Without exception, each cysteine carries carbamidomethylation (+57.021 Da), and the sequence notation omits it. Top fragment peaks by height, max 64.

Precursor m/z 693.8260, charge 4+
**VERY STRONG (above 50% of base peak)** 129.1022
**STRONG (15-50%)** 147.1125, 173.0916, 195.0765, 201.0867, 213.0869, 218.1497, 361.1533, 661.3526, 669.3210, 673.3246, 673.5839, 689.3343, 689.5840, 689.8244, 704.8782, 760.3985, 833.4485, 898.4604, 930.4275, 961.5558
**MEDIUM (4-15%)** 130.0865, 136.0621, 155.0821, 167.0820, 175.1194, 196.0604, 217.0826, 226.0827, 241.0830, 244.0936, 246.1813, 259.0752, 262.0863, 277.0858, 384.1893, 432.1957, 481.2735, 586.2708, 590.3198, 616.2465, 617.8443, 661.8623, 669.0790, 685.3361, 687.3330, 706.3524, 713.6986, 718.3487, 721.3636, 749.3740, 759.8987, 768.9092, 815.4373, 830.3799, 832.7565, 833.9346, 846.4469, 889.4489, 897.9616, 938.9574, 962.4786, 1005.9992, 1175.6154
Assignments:
y1 147.1125
y2 246.1813
y5 590.3198
y7 833.4485
y8 961.5558
y8++ 481.2735
y11++ 617.8443
y12++ 661.3526
y13++ 704.8782
y14++ 768.9092
y16++ 897.9616
y17++ 962.4786
y18++ 1005.9992
y19+++ 713.6986
y22+++ 832.7565
b2 277.0858
y1-NH3 130.0865
y6-H2O 687.3330
y7-H2O 815.4373
y14-H2O++ 759.8987
y14-NH3++ 760.3985
y16-NH3++ 889.4489
b2-H2O 259.0752
b5-H2O 616.2465
prec-H2O++++ 689.3343
prec-NH3++++ 689.5840
y16++ M+1 898.4604
Sequence: EM[Oxidation]KNDKSEEEQSSSSVKKDETNVK (99%)
Chemical formula: C110H186N32O49S
Calculated mass: 2771.2767 Da
Error: -0.7 ppm
Intensity explained: 43%
Cleavages seen: 14 of 23
From protein: Heterogeneous nuclear ribonucleoproteins C1/C2 (HNRNPC, P07910)
Location: 227-250
Protein's organism: Homo sapiens
Measured neutral mass: 2771.275 Da
Order taken from the database: E1-M2, K3-D5, S14-V16, K18-D19, E20-N22

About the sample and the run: Biological source: Homo sapiens. Precursors were fragmented using HCD.